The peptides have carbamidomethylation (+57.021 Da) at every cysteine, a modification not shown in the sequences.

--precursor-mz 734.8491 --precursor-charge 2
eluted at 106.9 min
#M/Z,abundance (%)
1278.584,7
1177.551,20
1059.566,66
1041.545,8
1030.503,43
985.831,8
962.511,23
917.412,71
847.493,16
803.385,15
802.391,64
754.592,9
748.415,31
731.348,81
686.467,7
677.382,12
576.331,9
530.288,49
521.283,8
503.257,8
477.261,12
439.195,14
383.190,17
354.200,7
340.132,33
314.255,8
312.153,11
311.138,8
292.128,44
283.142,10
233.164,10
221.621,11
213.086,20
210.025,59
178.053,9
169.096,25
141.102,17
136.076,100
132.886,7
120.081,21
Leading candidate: GAYFLDAPMSGSPR
Certainty: 0.90
Error: +1.4 ppm | Explained intensity: 53% | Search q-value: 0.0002 | Precursor neutral mass: 1467.684 Da | Order not shown by the fragments: G1-Y3, P8-M9, S10-R14
Identified fragments: imm F 120.081 | imm Y 136.076 | internal-AP-CO 141.102 | internal-AP 169.096 | internal-YF-CO 283.142 | b3 292.128 | internal-YF 311.138 | b4 439.195 | y5 503.257 | y7 731.348 | y8 802.391 | y9 917.412 | y10 1030.503 | y11 1177.551

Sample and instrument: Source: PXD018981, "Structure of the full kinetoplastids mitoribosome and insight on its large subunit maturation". Organisms in this study: Leishmania tarentolae and Trypanosoma cruzi cruzi. The peptides come from proteins digested with trypsin. The instrument in this experiment was Q Exactive.